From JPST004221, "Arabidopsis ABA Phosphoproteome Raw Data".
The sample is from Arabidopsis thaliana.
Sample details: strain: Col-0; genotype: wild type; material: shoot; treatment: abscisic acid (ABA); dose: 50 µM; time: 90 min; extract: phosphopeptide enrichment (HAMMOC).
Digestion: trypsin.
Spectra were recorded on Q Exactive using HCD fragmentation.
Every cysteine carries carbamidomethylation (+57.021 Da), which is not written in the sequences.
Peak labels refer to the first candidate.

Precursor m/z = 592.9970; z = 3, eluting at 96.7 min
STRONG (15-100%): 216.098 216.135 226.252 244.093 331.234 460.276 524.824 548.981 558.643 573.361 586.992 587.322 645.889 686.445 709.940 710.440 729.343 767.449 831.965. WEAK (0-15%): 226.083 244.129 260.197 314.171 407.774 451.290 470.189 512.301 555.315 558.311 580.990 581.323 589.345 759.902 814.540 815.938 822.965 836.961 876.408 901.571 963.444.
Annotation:
587.322: precursor-NH3+++
767.449: y13++
686.445: y6+
573.361: y5+
645.889: y11++
244.093: b2+
524.824: y9++
216.098: a2+
710.440: y12++ M+1
831.965: y14++
729.343: b6+
216.135: int SK
709.940: y12++
460.276: y4+
586.992: precursor-H2O+++
331.234: y3+
260.197: y2+
226.083: b2-H2O+
451.290: y8++
876.408: b7+
963.444: b8+
814.540: y7+
901.571: y8+
314.171: int LEA
407.774: y7++
470.189: b4-NH3+
589.345: y10++
244.129: int DK
822.965: y14-H2O++
815.938: b14++
Likeliest peptide: NEDKLEFSKILEAIK
Confidence in the match: confident
Alternative assignments: none found
Modifications: none | Bond coverage: 14 of 14 | Neutral mass: 1775.969 Da